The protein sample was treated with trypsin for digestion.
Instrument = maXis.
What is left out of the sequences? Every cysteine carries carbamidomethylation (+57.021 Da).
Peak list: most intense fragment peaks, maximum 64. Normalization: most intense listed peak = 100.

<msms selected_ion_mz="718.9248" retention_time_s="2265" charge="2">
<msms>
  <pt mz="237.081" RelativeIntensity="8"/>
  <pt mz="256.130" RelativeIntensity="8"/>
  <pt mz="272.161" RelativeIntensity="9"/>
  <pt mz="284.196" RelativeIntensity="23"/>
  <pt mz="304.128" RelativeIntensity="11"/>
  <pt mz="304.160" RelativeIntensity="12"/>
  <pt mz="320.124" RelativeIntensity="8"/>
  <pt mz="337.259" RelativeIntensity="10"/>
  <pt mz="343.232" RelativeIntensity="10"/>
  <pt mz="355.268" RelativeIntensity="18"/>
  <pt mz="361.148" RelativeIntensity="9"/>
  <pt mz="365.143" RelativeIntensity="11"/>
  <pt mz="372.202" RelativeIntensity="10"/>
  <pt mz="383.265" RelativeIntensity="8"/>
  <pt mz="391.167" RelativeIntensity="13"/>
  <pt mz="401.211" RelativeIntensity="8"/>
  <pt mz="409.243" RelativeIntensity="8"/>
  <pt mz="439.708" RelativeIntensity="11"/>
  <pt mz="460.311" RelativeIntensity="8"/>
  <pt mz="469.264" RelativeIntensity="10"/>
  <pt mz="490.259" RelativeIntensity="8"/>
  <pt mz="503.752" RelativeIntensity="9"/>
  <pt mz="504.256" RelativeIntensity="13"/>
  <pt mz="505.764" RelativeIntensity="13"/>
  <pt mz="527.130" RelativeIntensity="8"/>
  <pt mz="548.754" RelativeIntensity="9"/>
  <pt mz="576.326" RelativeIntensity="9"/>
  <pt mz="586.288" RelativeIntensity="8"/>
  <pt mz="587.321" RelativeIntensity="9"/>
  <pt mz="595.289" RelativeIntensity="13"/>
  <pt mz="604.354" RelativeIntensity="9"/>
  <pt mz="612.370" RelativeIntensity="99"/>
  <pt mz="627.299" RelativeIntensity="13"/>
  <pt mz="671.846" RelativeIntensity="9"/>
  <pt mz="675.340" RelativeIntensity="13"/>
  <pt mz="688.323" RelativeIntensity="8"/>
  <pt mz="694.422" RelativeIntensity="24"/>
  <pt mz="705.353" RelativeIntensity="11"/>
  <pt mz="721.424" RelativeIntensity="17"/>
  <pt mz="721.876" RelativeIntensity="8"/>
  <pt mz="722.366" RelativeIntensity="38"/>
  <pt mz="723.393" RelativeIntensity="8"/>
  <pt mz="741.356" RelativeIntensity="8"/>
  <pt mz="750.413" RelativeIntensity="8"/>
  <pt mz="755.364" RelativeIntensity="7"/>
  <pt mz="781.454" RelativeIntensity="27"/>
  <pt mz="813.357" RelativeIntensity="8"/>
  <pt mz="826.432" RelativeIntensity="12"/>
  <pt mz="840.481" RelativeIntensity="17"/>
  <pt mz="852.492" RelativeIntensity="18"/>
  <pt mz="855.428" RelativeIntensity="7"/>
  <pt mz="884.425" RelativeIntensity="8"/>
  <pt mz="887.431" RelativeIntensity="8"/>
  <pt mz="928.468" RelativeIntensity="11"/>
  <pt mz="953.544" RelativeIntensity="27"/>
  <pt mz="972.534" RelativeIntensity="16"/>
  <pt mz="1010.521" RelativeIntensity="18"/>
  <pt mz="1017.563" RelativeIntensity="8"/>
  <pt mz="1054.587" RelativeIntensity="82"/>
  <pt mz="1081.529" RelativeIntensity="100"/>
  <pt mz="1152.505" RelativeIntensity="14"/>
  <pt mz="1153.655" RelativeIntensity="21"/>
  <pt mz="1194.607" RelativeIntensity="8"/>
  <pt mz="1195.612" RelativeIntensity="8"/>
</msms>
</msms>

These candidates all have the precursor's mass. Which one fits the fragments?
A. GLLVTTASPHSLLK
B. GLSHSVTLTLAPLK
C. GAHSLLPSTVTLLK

A fits best. Matches among the b and y ions: 10 for A, 0 for B and 0 for C.

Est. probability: 99%
Peak assignments:
mz,ion
256.130,int(ASP)
284.196,b3
355.268,y3-H2O
383.265,b4
460.311,y4
694.422,y6
781.454,y7
840.481,b9
852.492,y8
953.544,y9
1054.587,y10
1153.655,y11